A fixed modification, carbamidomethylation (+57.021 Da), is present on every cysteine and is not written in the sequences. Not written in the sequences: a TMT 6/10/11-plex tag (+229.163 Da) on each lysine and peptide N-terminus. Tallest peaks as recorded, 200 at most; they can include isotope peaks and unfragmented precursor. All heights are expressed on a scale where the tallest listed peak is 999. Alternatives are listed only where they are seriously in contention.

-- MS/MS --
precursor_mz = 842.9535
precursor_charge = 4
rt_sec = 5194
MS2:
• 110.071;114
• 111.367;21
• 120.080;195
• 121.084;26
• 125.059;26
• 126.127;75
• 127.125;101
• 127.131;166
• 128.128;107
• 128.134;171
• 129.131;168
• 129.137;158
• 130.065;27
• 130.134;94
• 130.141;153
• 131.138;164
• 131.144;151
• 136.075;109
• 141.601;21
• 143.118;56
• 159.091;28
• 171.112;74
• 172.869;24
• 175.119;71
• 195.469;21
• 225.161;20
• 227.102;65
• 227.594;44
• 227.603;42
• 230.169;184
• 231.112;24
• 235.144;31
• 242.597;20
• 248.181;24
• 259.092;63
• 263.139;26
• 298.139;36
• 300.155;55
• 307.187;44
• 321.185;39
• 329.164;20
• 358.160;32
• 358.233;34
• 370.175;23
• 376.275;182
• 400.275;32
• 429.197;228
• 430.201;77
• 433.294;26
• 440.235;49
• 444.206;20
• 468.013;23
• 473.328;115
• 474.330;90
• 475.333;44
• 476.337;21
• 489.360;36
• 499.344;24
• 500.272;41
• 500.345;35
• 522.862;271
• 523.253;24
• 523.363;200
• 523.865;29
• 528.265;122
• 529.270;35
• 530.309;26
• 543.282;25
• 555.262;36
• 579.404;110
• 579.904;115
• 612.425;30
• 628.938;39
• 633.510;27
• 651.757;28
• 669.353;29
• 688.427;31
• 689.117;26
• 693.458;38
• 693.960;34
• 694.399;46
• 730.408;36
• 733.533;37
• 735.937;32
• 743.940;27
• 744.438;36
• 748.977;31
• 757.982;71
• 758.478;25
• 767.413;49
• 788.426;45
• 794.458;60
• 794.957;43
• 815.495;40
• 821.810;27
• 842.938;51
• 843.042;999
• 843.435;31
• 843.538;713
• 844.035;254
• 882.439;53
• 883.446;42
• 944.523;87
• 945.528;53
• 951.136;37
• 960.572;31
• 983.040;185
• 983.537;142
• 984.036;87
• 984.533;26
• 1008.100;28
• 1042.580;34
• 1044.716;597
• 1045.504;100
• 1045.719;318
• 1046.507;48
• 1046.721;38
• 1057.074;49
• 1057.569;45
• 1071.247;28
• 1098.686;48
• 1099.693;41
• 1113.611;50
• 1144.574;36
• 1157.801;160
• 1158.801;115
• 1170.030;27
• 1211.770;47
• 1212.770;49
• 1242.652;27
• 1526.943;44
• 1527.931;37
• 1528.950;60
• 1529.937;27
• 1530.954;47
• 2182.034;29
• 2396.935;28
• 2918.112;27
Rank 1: QPWFAGNKVTYVDFLVYDVLDQHR 0.99
Theoretical neutral mass: 3367.7759 Da; Precursor error: +2.7 ppm; Matched intensity: 31%; Backbone bonds with an ion: 13 of 23; Protein: Glutathione S-transferase Mu 2 (Gstm2, P15626); Protein positions: 145-168; Species: Mus musculus
Identified fragments: [(120.080, "F immonium"), (983.040, "b13++"), (230.169, "cleaved tag"), (128.134, "tag reporter"), (129.131, "tag reporter"), (127.131, "tag reporter"), (131.138, "tag reporter"), (129.137, "tag reporter"), (130.141, "tag reporter"), (131.144, "tag reporter"), (983.537, "b13++ isotope"), (110.071, "H immonium"), (136.075, "Y immonium"), (128.128, "tag reporter"), (127.125, "tag reporter"), (1045.504, "y8"), (130.134, "tag reporter"), (984.036, "b13++ 2nd isotope"), (126.127, "tag reporter"), (175.119, "y1"), (794.458, "b10++"), (882.439, "y7"), (767.413, "y6"), (440.235, "y3"), (1046.507, "y8 isotope"), (694.399, "b8++"), (788.426, "b4"), (794.957, "b10++ isotope"), (883.446, "y7 isotope"), (744.438, "b9++ isotope"), (555.262, "y4"), (1144.574, "y9"), (358.233, "b1"), (159.091, "W immonium"), (743.940, "b9++"), (984.533, "b13++ 3rd isotope"), (121.084, "F immonium isotope"), (523.253, "y8++")]

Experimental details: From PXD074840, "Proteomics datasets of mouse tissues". organism=Mus musculus. Experimental condition: strain: C57BL/6N; sex: male and female mixed in TMT set. Digestion enzyme: trypsin. Instrument used: Orbitrap Exploris 240. Fragmentation used: HCD.